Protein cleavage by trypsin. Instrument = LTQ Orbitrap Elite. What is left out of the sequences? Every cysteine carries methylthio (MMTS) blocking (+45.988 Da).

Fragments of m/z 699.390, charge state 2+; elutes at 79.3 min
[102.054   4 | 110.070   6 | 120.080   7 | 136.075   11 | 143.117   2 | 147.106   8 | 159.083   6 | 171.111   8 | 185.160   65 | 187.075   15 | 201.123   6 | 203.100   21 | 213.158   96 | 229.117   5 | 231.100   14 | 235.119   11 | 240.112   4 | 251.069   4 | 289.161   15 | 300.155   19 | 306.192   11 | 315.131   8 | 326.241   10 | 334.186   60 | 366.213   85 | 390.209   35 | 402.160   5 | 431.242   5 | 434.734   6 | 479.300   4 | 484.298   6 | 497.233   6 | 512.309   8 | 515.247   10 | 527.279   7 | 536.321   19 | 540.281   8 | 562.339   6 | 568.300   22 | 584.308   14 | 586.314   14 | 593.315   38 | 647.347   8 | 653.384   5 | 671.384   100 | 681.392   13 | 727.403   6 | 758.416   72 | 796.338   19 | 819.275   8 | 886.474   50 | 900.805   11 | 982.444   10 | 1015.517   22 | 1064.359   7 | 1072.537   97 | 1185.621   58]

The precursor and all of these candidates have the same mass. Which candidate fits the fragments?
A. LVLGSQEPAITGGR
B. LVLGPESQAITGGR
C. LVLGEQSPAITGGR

C, LVLGEQSPAITGGR. The number of matched b and y ions is 10 for A, 8 for B and 13 for C.

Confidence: high
Matched peaks: 102.054 [imm. E] | 143.117 [LG-CO internal] | 171.111 [LG internal] | 213.158 [b2] | 289.161 [y3] | 300.155 [LGE internal] | 315.131 [GEQ internal] | 326.241 [b3] | 390.209 [y4] | 402.160 [GEQS internal] | 434.734 [y9-H2O++] | 512.309 [b5] | 584.308 [y12-H2O++] | 593.315 [y12++] | 671.384 [y7] | 727.403 [b7] | 758.416 [y8] | 886.474 [y9] | 1015.517 [y10] | 1072.537 [y11] | 1185.621 [y12]